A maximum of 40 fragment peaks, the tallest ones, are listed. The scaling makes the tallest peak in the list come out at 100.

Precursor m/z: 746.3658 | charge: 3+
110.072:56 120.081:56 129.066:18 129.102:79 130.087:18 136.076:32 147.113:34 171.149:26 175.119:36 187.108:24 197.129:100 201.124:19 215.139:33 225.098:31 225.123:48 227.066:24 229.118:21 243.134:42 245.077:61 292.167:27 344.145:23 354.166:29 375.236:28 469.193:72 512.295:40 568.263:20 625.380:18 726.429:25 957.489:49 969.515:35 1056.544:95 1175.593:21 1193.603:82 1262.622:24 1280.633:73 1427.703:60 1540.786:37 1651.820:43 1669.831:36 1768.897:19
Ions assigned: 175.119 (y1), 375.236 (y3), 512.295 (y4), 625.380 (y5), 726.429 (y6), 969.515 (y8), 1056.544 (y9), 1193.603 (y10), 1280.633 (y11), 1427.703 (y12), 1540.786 (y13), 1669.831 (y14), 1768.897 (y15), 225.123 (b2), 354.166 (b3), 469.193 (b4), 568.263 (b5), 1175.593 (y10-H2O), 1262.622 (y11-H2O), 1651.820 (y14-H2O), 197.129 (a2), 201.124 (internal SL), 215.139 (internal TL), 225.098 (internal SH), 227.066 (internal ED-H2O), 229.118 (internal VE), 243.134 (internal IE), 245.077 (internal ED), 344.145 (internal EDV), 110.072 (imm H), 120.081 (imm F)
Sequences that fit:
#1 [Gln->pyro-Glu]-QIEDVELFSHSNETLHSLR - firm
Formula: C97H149N27O34; Mass error: -0.2 ppm; Explained intensity: 81%; Bonds covered: 15 of 18; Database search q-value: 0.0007; Protein's organism: Spodoptera frugiperda

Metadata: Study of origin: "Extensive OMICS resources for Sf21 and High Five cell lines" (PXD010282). Organisms in this study: Spodoptera frugiperda and Trichoplusia ni. The sample: strain: Sf21; material: cells; extract: tryptic peptides, high pH reversed-phase prefractionated; method: MaxQuant Andromeda peak list, HCD FTMS. The peptides come from proteins digested with trypsin. Multiply charged fragments may be listed at their singly charged m/z, since the data were charge-deconvoluted.